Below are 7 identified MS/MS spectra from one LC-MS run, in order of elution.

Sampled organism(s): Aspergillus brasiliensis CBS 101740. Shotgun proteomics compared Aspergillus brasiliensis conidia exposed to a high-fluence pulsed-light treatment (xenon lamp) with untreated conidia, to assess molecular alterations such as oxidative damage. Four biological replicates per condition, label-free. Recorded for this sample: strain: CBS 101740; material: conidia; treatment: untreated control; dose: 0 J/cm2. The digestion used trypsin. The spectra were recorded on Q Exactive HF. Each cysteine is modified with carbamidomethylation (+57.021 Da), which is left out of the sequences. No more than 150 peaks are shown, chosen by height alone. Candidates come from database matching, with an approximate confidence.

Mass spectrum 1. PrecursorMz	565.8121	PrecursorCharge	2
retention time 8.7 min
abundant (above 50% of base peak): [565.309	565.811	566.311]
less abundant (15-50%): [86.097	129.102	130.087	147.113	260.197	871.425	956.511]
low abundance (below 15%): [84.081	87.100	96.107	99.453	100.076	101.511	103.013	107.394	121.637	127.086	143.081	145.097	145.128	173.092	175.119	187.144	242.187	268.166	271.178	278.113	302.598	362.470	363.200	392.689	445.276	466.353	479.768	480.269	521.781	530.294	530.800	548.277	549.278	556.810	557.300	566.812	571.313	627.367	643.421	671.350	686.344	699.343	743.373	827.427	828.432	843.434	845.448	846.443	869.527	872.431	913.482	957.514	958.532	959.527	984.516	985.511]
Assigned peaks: imm K-NH3 at 84.081, imm L/I at 86.097, imm L/I 13C at 87.100, y1-H2O at 129.102, y1-NH3 at 130.087, a2 at 145.097, y1 at 147.113, b2 at 173.092, y2-H2O at 242.187, y2 at 260.197, b3-H2O at 268.166, y4 at 445.276, y8^2+ at 479.768, y8^2+ 13C at 480.269, y9-NH3^2+ at 521.781, y9^2+ at 530.294, y9^2+ 13C at 530.800, precursor-H2O^2+ at 556.810, precursor-NH3^2+ at 557.300, precursor^2+ at 565.811, precursor^2+ 13C at 566.311, precursor^2+ 13C2 at 566.812, b5 at 571.313, b6 at 686.344, b7 at 743.373, a8 at 843.434, y7 at 845.448, b8 at 871.425, b8 13C at 872.431, a9 at 956.511, a9 13C at 957.514, y8 at 958.532, y8 13C at 959.527, b9 at 984.516
Candidate: ATIERDGQLK - 0.99

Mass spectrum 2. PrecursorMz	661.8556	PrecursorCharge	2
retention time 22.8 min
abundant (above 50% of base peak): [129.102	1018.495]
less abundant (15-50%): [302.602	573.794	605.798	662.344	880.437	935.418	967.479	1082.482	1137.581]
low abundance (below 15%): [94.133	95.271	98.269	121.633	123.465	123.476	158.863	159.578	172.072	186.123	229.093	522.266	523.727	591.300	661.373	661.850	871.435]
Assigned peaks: b2 at 186.123, y4 at 522.266, precursor^2+ at 661.850, y8 at 880.437, y9 at 967.479, y11 at 1137.581
Candidate: GKGISSSALPYSR - 0.90

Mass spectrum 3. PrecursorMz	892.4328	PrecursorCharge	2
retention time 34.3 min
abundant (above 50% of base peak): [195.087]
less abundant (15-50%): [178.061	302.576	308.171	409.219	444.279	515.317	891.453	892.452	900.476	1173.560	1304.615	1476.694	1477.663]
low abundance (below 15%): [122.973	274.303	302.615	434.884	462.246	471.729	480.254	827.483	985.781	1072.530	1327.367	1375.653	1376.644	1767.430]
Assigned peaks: b2 at 195.087, b3 at 308.171, b4 at 409.219, y4 at 444.279, b5-H2O at 462.246, b5 at 480.254, y5 at 515.317, y9 at 900.476, y11 at 1072.530, y12 at 1173.560, y13 at 1304.615, y14 at 1375.653, y15 at 1476.694
Candidate: GHLTAMTGDGVNDAPSLK - 0.99

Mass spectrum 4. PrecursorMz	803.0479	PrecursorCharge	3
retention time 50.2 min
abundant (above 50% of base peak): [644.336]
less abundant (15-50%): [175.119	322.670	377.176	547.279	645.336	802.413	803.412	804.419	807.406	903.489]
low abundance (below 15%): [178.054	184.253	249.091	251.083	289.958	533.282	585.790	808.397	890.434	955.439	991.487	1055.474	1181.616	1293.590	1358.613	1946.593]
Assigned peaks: y1 at 175.119, int TM(+15.99) at 249.091, y6^2+ at 322.670, y3 at 377.176, y5 at 547.279, y6 at 644.336, y6 13C at 645.336, y7 at 807.406, y8-CH4SO at 890.434, b8 at 903.489, y9 at 1055.474
Candidate: KDLYGNIVM(+15.99)SGGTTM(+15.99)YPGISDR - 0.90

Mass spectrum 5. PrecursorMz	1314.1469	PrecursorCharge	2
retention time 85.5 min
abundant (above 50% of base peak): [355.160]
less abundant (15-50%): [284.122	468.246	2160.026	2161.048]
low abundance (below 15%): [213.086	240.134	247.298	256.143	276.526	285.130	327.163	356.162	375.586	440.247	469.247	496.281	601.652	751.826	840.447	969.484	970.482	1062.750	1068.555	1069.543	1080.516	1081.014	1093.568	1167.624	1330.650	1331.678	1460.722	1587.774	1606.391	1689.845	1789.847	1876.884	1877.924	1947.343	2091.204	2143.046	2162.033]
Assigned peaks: b2 at 213.086, int PAA at 240.134, b3 at 284.122, a4 at 327.163, b4 at 355.160, b4 13C at 356.162, a5 at 440.247, b5 at 468.246, b5 13C at 469.247, y4 at 496.281, y8 at 840.447, y9 at 969.484, y9 13C at 970.482, y10 at 1068.555, y20^2+ at 1080.516, y20^2+ 13C at 1081.014, y11 at 1167.624, y15 at 1587.774, y17 at 1789.847, y18 at 1876.884, y20-NH3 at 2143.046, y20 at 2160.026
Candidate: DPAAIPWSTTGAEYVVESTGVFTTK - 0.90

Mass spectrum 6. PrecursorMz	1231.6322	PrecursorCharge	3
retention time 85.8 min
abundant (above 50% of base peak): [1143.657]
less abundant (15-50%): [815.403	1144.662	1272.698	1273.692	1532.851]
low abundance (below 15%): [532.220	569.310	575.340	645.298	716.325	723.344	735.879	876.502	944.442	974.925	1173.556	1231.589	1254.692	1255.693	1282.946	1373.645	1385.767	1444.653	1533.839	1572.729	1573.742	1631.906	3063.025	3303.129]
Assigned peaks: b5 at 532.220, y5 at 575.340, b6 at 645.298, b7 at 716.325, b8 at 815.403, y8 at 876.502, b9 at 944.442, b20^2+ at 974.925, y11 at 1143.657, y11 13C at 1144.662, b12 at 1173.556, y12-H2O at 1254.692, y12-H2O 13C at 1255.693, y12 at 1272.698, y12 13C at 1273.692, b14 at 1373.645, y13 at 1385.767, b15 at 1444.653, y14 at 1532.851, b16 at 1572.729, b16 13C at 1573.742, y15 at 1631.906
Candidate: KADCGIAVEGATEAAQSSSDIVFLEPGLSTIIDSIK - 0.90

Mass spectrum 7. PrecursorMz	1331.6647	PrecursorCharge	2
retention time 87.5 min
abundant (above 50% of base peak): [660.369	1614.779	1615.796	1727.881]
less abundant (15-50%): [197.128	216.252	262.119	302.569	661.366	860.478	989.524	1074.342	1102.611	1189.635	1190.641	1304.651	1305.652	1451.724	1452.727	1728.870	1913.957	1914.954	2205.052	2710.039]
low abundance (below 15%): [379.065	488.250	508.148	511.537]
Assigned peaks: int PV at 197.128, b2 at 262.119, int PVYQ at 488.250, y6 at 660.369, y6 13C at 661.366, y8 at 860.478, y9 at 989.524, y10 at 1102.611, y11 at 1189.635, y11 13C at 1190.641, y12 at 1304.651, y12 13C at 1305.652, y13 at 1451.724, y13 13C at 1452.727, y14 at 1614.779, y14 13C at 1615.796, y15 at 1727.881, y15 13C at 1728.870, y16 at 1913.957, y16 13C at 1914.954, y18 at 2205.052
Candidate: FNPVYQWLYFDSLESLPTSVTR - 0.99